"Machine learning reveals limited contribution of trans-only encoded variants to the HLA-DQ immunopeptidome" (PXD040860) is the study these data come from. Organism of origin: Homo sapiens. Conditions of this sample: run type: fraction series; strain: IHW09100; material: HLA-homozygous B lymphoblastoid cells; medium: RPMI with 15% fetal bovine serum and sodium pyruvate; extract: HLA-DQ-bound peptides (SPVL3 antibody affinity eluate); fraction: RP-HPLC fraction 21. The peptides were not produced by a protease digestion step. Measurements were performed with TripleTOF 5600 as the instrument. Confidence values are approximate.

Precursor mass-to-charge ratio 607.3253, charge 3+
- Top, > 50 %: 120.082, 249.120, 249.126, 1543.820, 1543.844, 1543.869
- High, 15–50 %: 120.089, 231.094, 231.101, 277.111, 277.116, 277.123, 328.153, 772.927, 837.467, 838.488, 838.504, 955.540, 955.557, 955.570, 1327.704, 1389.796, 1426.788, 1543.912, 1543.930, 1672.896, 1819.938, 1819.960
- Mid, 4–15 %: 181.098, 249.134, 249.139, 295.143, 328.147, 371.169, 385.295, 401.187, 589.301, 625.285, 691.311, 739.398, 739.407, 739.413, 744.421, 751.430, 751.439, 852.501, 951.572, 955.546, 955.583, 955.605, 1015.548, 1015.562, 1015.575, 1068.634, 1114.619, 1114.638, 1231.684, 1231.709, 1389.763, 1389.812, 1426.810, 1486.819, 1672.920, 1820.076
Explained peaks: 120.082 [imm. F]; 249.126 [a2]; 277.116 [b2]; 739.407 [int. PRKEVE]; 955.557 [y8]; 1068.634 [y9]; 1231.709 [y10]; 1389.763 [y12]; 1486.819 [y13]; 1543.844 [y14]; 1672.896 [y15]; 1819.960 [precursor]
Ranked matches:
- FEGPGTYIPRKEVEVV (confidence 90%)
Modified residues: none
Formula: C84H130N20O25
Error: +1.4 ppm
Share of listed intensity explained: 31%
Backbone bonds with an ion: 7 of 15
Protein match: Major vault protein (MVP, Q14764)
Taxon: Homo sapiens
Neutral mass: 1818.954 Da
Residues whose order the peaks leave open: G5-T6, P9-V16